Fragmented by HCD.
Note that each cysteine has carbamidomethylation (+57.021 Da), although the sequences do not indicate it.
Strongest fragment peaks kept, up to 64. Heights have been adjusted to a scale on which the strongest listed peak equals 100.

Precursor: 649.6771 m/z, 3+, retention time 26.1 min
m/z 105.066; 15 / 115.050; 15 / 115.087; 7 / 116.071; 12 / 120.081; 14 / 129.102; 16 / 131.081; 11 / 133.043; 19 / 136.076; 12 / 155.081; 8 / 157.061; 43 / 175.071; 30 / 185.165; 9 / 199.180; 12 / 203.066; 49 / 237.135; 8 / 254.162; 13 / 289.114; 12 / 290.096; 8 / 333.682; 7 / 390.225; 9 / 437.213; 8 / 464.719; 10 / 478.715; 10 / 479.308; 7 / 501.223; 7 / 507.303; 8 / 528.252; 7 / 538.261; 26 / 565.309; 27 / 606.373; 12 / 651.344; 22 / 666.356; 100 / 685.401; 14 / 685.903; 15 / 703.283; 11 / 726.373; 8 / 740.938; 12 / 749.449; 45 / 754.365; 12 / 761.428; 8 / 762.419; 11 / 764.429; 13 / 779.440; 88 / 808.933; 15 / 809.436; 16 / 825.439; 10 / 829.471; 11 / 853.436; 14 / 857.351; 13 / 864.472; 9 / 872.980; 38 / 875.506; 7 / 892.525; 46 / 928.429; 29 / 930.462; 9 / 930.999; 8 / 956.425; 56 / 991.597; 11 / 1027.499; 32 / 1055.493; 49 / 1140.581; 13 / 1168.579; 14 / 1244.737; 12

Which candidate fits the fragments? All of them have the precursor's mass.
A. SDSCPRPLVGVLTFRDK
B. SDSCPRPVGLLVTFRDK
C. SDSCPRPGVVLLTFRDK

C
The number of matched b and y ions is 13 for A, 13 for B and 20 for C.

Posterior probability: 0.99
Ion assignments: 120.081 immonium F | 129.102 y1-H2O | 133.043 immonium C(cam) | 155.081 PG internal | 175.071 a2 | 203.066 b2 | 254.162 PR internal | 290.096 b3 | 333.682 y5^2 | 390.225 y6^2 | 478.715 b9^2 | 501.223 SCPR internal | 507.303 PRPGV internal | 528.252 b10^2 | 565.309 y4 | 606.373 PRPGVV internal | 666.356 y5 | 703.283 b6 | 740.938 y13-NH3^2 | 749.449 y13^2 | 761.428 y6-H2O | 762.419 y6-NH3 | 779.440 y6 | 829.471 y14^2 | 857.351 b8 | 864.472 y15-NH3^2 | 872.980 y15^2 | 875.506 y7-NH3 | 892.525 y7 | 928.429 a9 | 956.425 b9 | 991.597 y8 | 1027.499 a10 | 1055.493 b10 | 1140.581 a11 | 1168.579 b11 | 1244.737 y11